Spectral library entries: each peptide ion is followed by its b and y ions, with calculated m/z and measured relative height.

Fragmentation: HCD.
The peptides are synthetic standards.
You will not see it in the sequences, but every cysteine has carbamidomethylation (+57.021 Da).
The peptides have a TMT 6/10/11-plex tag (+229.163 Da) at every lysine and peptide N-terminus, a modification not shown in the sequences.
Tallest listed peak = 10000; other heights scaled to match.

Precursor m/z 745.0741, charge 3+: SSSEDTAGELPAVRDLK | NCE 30
317.202 | 1000 b1
376.276 | 1200 y1
404.234 | 400 b2
430.282 | 100 y5 2+
489.360 | 2200 y2
491.266 | 300 b3
514.327 | 1500 y7 2+
570.869 | 10000 y8 2+
604.387 | 900 y3
620.309 | 700 b4
635.390 | 200 y9 2+
663.901 | 700 y10 2+
699.419 | 600 y11 2+
735.336 | 4099 b5
749.943 | 6401 y12 2+
807.457 | 1000 y13 2+
815.418 | 600 b14 2+
836.383 | 700 b6
871.978 | 400 y14 2+
872.931 | 3201 b15 2+
907.421 | 900 b7
915.494 | 1100 y15 2+
929.473 | 500 b16 2+
959.010 | 1300 y16 2+
964.442 | 800 b8
1027.646 | 1400 y7
1093.485 | 5898 b9
1140.730 | 200 y8
1206.569 | 1300 b10
1326.794 | 300 y10

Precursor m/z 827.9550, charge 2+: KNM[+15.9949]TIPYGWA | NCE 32
276.134 | 1200 y2
333.156 | 700 y3
496.219 | 500 y4
531.823 | 10000 b5 2+
580.349 | 500 b6 2+
587.428 | 1100 b1
593.272 | 4900 y5
661.881 | 2100 b7 2+
690.391 | 2600 b8 2+
701.471 | 600 b2
706.356 | 300 y6
783.431 | 600 b9 2+
848.506 | 300 b3
949.554 | 1600 b4
1062.638 | 2700 b5
1322.754 | 100 b7
1379.776 | 200 b8

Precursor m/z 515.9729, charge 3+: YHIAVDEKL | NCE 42
265.650 | 1899 b2 2+
322.192 | 800 b3 2+
357.710 | 500 b4 2+
393.234 | 3799 b1
464.758 | 100 b6 2+
489.360 | 1400 y2
530.292 | 10000 b2
618.402 | 1200 y3
643.377 | 500 b3
714.414 | 400 b4
733.429 | 1600 y4
832.498 | 600 y5
903.535 | 400 y6

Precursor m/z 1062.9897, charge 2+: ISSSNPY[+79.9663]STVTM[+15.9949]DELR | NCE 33
175.119 | 2900 y1
288.203 | 3101 y2
343.254 | 4900 b1
417.246 | 4900 y3
430.286 | 2200 b2
517.318 | 1801 b3
532.273 | 1000 y4
604.350 | 3000 b4
679.308 | 300 y5
718.393 | 10000 b5
780.356 | 800 y6
815.446 | 800 b6
980.472 | 300 y8
1058.476 | 700 b7
1246.555 | 400 b9
1345.624 | 1000 b10
1407.586 | 2600 y11
1521.629 | 400 y12
1782.725 | 600 y15
1950.860 | 400 b15